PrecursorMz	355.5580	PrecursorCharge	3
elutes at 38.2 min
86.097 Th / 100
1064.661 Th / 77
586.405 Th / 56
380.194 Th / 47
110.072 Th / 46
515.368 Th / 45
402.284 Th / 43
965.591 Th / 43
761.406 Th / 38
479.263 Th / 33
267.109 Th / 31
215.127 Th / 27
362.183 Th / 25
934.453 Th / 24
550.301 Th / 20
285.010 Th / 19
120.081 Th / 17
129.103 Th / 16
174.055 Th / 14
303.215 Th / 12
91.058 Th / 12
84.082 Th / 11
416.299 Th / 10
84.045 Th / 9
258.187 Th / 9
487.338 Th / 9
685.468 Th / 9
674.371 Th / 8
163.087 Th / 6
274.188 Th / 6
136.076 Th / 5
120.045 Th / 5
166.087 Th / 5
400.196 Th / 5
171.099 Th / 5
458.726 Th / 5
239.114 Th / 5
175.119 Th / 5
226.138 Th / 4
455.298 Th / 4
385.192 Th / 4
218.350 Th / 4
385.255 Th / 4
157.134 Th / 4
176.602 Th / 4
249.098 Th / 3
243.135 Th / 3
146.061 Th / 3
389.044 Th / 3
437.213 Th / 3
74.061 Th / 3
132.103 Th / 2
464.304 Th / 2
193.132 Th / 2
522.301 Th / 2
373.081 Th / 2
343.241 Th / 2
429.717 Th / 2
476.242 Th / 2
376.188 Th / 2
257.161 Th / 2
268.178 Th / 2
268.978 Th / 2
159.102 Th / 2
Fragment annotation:
274.188	y2 +RV
402.284	y3 +K
515.368	y4 +L
258.187	y4++
586.405	y5 +A
685.468	y6 +V
343.241	y6++
464.304	y8++ +EI
267.109	b2 +HE
380.194	b3 +I
479.263	b4 +V
550.301	b5 +A
257.161	y2-NH3
385.255	y3-NH3
193.132	y3-NH3++
455.298	y8-H2O++
249.098	b2-H2O
362.183	b3-H2O
239.114	a2
522.301	a5
1064.661	parent
243.135	int(EI)
84.045	imm E-H2O
84.082	imm K-NH3
86.097	imm L/I
110.072	imm H
Assignment: HEIVALKRV
Est. probability: 99%
Modifications: none | Theoretical neutral mass: 1063.6502 Da | Precursor error: +1.8 ppm | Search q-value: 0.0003 | Taxon: Homo sapiens

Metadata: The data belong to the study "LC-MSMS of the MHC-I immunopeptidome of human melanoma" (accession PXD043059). Sample species: Homo sapiens. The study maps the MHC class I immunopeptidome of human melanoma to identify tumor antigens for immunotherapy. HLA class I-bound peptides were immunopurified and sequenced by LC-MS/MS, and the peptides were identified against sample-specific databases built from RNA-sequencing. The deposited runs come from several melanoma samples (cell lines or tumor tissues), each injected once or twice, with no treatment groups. Conditions of this sample: extract: MHC class I immunoprecipitated peptides. The peptides went into the measurement without being digested by a protease. Tandem mass spectra were obtained on orbitrap.